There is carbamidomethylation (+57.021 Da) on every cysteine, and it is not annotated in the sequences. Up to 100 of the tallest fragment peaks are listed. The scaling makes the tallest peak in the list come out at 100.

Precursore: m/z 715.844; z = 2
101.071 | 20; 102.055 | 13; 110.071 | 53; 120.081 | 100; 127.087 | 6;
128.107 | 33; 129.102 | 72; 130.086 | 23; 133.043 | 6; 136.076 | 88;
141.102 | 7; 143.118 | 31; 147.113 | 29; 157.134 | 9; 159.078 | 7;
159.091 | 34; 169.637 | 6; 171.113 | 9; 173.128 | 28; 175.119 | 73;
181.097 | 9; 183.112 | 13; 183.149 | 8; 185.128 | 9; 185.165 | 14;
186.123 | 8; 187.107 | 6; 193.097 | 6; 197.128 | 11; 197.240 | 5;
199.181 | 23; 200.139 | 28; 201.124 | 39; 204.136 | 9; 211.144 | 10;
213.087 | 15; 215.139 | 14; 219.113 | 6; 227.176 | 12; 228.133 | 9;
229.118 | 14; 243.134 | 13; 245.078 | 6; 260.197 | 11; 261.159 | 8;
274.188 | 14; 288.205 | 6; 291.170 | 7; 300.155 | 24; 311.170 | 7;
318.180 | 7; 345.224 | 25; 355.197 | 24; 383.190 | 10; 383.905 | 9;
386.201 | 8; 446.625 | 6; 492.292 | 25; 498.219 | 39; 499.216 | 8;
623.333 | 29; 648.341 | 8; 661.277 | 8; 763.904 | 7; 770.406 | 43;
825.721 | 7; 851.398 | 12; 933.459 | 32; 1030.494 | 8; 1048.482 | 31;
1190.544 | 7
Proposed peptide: [Gln->pyro-Glu]-QSALDYFMFAVR
Match confidence: near certain, 99%
Elemental formula: C67H95N15O18S | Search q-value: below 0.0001 | From protein: Opioid growth factor receptor (OGFR, Q9NZT2) | Location: 251-262 | Organism: Homo sapiens | Precursor neutral mass: 1429.673 Da
Explained peaks: 120.08 (immonium F), 136.08 (immonium Y), 175.12 (y(1)), 770.41 (y(6)), 498.22 (b(5)), 933.46 (y(7)), 1048.48 (y(8)), 623.33 (y(5)), 492.29 (y(4)), 345.22 (y(3)), 355.20 (a(4)), 300.16 (internal ALD), 101.07 (immonium Q), 274.19 (y(2)), 383.19 (b(4)), 1030.49 (y(8)-H2O), 661.28 (b(6)), 318.18 (internal FAV)

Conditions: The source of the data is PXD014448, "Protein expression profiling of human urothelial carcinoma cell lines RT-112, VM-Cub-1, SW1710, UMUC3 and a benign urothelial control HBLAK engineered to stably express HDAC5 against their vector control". The biological source of the sample is Homo sapiens. The study examines how stable lentiviral overexpression of HDAC5 changes the proteome of four urothelial carcinoma cell lines (RT112, VM-Cub-1, SW1710, UM-UC-3), each compared with its vector-only control. A benign immortalized urothelial cell line (HBLAK) with vector only was included as a non-cancerous reference. The sample: strain: UM-UC-3; material: cultured cells; genotype: empty vector control; health: urothelial carcinoma; medium: DMEM GlutaMAX with 10% fetal calf serum. The protease here was trypsin. These are HCD spectra acquired on Q Exactive.